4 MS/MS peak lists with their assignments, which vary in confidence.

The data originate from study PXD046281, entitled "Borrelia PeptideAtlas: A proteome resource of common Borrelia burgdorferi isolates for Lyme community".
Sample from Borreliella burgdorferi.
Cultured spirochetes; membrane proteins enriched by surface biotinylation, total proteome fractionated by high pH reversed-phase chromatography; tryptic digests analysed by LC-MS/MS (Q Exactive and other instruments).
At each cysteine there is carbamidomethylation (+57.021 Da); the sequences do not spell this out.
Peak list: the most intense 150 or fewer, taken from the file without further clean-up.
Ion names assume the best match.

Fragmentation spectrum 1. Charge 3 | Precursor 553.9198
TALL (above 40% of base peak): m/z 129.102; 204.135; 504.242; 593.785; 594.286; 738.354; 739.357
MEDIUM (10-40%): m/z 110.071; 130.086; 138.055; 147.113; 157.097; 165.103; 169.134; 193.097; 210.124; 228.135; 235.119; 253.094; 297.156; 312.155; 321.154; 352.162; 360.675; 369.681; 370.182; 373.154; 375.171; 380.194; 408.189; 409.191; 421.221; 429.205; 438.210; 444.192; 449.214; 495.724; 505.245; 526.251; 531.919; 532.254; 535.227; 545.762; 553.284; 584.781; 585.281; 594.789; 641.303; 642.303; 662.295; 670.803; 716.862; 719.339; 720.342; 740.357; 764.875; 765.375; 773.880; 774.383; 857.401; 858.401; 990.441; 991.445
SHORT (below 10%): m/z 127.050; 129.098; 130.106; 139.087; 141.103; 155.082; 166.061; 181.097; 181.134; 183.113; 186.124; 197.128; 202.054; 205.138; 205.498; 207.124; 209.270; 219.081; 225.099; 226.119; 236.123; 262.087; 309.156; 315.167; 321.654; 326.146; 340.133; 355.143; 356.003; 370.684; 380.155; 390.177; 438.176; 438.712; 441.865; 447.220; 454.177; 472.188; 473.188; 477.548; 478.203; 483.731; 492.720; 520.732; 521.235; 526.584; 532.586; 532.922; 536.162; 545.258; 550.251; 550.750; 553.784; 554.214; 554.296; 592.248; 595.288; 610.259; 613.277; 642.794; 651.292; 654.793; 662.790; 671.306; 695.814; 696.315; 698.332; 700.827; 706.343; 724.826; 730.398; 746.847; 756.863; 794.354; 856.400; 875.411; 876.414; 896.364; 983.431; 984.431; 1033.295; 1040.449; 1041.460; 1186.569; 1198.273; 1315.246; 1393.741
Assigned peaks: y1 147.113, y2 204.135, y5 447.220, y6 504.242, y7 641.303, y7++ 321.154, y8 738.354, y8++ 369.681, y9 875.411, y9++ 438.210, y10 990.441, y10++ 495.724, y11++ 545.258, y12 1186.569, y12++ 593.785, y13++ 651.292, b2 157.097, b3 228.135, y1-NH3 130.086, y2-H2O 186.124, y3-H2O 315.167, y5-H2O 429.205, y8-H2O 720.342, y8-H2O++ 360.675, y9-H2O 857.401, y12-H2O++ 584.781, b2-H2O 139.087, b3-H2O 210.124, a2 129.102, internal PV-CO 169.134, internal PV 197.128, internal HP-CO 207.124, internal DH-CO 225.099, internal HP 235.119, internal DH 253.094, internal N[+0.9840]PV 312.155, internal VDH 352.162, internal PVDH 449.214, internal PHGGGE 535.227, imm H 110.071, a2 isotope 130.106, y2 isotope 205.138, internal HP isotope 236.123, y7++ isotope 321.654, y8++ isotope 370.182, y8++ 2nd isotope 370.684, y9++ isotope 438.712, y6 isotope 505.245, y11++ isotope 545.762, y12-H2O++ isotope 585.281, y12++ isotope 594.286, y12++ 2nd isotope 594.789, y12++ 3rd isotope 595.288, y7 isotope 642.303, y8 isotope 739.357, y8 2nd isotope 740.357, y9-H2O isotope 858.401, y10 isotope 991.445
Rank 1: GVAMN[+0.9840]PVDHPHGGGEGK
Est. probability: 90%
Also possible: none close
Error: -5.7 ppm
Matched intensity: 58%
Cleavages seen: 13 of 16
Neutral mass: 1658.738 Da

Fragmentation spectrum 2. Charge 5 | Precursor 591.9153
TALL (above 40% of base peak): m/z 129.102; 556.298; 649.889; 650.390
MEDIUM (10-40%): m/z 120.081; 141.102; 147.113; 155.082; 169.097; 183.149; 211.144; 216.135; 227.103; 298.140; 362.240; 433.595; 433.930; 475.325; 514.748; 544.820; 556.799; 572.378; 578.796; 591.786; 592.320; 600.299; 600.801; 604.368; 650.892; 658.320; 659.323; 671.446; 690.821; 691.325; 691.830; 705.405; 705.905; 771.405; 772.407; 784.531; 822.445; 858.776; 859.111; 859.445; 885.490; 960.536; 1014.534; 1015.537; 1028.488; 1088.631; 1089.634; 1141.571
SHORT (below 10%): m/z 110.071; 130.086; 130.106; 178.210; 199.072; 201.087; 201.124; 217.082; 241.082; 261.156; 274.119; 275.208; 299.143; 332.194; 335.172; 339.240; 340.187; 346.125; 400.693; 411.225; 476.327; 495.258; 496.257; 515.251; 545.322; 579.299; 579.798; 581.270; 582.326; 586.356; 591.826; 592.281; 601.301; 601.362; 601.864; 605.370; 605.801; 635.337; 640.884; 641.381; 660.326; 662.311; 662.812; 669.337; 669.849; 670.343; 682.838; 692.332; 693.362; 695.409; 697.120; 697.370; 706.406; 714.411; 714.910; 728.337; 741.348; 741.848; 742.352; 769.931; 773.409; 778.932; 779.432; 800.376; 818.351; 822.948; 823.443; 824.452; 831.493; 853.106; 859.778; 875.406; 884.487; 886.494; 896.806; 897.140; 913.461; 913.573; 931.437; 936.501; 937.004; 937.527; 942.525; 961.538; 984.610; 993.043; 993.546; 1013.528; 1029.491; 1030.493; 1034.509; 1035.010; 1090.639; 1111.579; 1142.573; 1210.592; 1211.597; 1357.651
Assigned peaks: no ion series assigned
Rank 1: no confident match
Neutral mass: 2954.540 Da

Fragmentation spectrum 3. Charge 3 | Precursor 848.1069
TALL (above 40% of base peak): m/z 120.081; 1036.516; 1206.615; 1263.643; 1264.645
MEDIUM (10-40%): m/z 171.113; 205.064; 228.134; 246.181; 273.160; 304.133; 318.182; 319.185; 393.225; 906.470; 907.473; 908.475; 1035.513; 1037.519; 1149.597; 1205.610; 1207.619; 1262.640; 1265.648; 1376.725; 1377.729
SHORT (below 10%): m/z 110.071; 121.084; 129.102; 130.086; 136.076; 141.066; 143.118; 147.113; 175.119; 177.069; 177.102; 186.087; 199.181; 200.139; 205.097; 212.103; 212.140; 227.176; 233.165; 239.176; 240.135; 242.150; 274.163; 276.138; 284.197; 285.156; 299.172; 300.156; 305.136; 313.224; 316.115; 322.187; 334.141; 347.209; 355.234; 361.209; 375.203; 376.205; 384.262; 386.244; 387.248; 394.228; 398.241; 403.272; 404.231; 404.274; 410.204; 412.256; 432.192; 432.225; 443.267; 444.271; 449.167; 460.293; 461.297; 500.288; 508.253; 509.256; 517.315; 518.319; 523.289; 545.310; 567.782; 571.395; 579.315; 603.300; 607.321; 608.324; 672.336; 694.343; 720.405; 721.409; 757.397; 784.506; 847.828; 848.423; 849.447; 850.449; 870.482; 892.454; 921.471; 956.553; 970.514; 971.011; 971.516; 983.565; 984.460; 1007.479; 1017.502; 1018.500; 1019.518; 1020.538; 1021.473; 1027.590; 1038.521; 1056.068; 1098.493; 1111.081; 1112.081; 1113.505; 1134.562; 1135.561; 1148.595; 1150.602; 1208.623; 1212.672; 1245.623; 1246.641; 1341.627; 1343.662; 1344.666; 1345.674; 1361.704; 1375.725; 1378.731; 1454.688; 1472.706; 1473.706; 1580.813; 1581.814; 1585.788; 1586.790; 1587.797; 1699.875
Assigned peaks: y1 147.113, y2 246.181, y3 361.209, y5 579.315, y6 694.343, y8 921.471, y9 1020.538, y11 1206.615, y12 1343.662, y12++ 672.336, y13 1472.706, y14 1585.788, y18++ 970.514, b2 205.064, b3 304.133, b4 432.192, y1-H2O 129.102, y1-NH3 130.086, y13-H2O 1454.688, y21-NH3++ 1111.081, b2-CH4SO 141.066, b3-CH4SO 240.135, a2 177.069, a3 276.138, internal GIA 242.150, internal GLI 284.197, internal GVQ 285.156, internal QGI 299.172, internal DFA 334.141, internal IAGL 355.234, internal VQGI 398.241, internal DFAD 449.167, imm H 110.071, imm F 120.081, imm F isotope 121.084, b3 isotope 305.136, y18++ isotope 971.011, y18++ 2nd isotope 971.516, y11 isotope 1207.619, y11 2nd isotope 1208.623, y12 isotope 1344.666, y12 2nd isotope 1345.674, y13 isotope 1473.706, y14 isotope 1586.790, y14 2nd isotope 1587.797
Rank 1: M[+15.9949]GVQGIAGLIIEHGEVNIDFADVK isolated at M+1
Est. probability: 98%
Also possible: none close
Matched intensity: 29%
Cleavages seen: 15 of 23
Neutral mass: 2541.299 Da (M+1 peak)

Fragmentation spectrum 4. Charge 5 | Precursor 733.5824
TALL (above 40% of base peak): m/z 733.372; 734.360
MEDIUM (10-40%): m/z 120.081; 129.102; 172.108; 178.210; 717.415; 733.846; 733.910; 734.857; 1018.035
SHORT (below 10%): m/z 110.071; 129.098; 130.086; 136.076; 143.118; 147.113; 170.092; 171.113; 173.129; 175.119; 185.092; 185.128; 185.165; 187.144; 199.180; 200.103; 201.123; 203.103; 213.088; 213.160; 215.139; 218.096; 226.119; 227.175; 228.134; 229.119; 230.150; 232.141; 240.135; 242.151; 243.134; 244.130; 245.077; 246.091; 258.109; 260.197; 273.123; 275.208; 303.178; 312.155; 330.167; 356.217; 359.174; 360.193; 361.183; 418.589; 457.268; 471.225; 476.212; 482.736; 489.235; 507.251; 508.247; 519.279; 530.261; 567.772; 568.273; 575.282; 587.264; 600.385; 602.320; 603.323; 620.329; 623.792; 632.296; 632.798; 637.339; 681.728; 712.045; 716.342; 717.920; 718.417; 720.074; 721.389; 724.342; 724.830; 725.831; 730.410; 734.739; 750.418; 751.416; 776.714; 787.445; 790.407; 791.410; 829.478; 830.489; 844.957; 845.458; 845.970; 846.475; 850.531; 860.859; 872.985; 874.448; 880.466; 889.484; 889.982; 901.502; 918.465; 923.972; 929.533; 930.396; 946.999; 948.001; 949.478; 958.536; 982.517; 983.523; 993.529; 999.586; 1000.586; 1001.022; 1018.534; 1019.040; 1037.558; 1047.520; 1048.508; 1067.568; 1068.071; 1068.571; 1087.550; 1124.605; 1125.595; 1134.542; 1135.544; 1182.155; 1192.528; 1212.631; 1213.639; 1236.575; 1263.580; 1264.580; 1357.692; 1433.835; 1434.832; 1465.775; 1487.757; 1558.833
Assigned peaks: no ion series assigned
Rank 1: not identified
Neutral mass: 3662.876 Da